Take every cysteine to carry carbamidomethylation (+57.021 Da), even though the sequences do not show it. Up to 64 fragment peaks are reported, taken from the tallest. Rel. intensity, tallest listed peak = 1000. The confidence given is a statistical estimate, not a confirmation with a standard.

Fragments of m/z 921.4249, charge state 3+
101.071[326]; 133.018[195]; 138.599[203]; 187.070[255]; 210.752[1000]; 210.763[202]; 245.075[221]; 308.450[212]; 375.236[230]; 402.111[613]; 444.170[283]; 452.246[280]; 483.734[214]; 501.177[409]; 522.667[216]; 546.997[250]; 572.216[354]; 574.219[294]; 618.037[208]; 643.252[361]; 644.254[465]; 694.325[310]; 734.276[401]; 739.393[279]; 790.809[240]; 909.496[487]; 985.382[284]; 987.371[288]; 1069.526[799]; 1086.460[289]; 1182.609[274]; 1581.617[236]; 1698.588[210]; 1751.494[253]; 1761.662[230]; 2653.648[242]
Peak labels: y4 (452.246); y7 (739.393); y9 (909.496); y10 (1069.526); y11 (1182.609); b2 (187.070); b4 (444.170); b12^2+ (734.276); b13^2+ (790.809); immonium Q (101.071)
Assignment: ADQELM(ox)M(ox)YSHDNIICGITSVAFSK (prob. 90%)
PTMs: oxidation on M6 and oxidation on M7 | Mass error: +4.8 ppm | Matched intensity: 31% | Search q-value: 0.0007 | Protein: Guanine nucleotide-binding protein subunit beta-1 (LOC116297525, A0A6P8I946) | Location: 257-280 | Order taken from the database: A1-D2, Q3-E4, L5-N12, G16-I17, T18-V20, A21-K24

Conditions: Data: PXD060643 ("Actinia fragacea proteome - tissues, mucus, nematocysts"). Organism of origin: Actinia fragacea. Experimental condition: extract: SDT buffer protein extract, trypsin digest. The protease here was trypsin. Instrument used: Q Exactive HF.